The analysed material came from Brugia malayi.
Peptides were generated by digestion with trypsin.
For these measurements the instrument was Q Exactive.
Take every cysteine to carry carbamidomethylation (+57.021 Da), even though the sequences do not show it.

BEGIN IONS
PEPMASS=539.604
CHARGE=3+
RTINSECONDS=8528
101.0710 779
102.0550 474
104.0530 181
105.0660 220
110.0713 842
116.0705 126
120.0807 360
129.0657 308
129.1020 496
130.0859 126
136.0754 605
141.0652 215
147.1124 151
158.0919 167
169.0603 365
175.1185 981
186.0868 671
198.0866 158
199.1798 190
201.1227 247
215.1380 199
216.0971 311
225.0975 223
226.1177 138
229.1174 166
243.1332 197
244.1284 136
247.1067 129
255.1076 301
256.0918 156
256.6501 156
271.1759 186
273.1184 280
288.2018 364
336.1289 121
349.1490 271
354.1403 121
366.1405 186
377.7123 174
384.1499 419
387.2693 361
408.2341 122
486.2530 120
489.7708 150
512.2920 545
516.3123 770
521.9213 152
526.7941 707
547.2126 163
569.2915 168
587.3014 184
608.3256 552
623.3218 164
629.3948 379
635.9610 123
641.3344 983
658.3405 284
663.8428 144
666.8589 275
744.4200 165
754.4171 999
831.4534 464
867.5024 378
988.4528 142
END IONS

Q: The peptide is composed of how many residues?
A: Peptide length = 14 residues.

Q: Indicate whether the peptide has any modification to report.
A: No.

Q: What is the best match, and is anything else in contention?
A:
1. EGSQYGQIIESHIR (0.99)

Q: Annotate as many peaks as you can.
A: 101.0710: imm Q, 102.0550: a1, 110.0713: imm H, 136.0754: imm Y, 158.0919: y1-NH3, 169.0603: b2-H2O, 175.1185: y1, 186.0868: int. GQ, 198.0866: int. SQ-H2O, 215.1380: int. IE-CO, 216.0971: int. SQ, 225.0975: int. SH, 243.1332: int. IE, 255.1076: int. GSQ-H2O, 256.0918: b3-H2O, 256.6501: y4++, 271.1759: y2-NH3, 273.1184: int. GSQ, 288.2018: y2, 336.1289: int. ESH-H2O, 349.1490: int. QYG, 354.1403: int. ESH, 377.7123: y6++, 384.1499: b4-H2O, 408.2341: y3-NH3, 489.7708: y8-NH3++, 512.2920: y4, 526.7941: y9++, 547.2126: b5-H2O, 608.3256: y10++, 623.3218: y5-H2O, 641.3344: y5, 663.8428: y11-NH3++, 754.4171: y6, 867.5024: y7

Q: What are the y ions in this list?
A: y1, y2, y4, y5, y6, y7, y9 and y10.

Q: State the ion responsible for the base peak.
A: The ion y6 accounts for m/z 754.4171: the last 6 residues (IESHIR), charge 1+.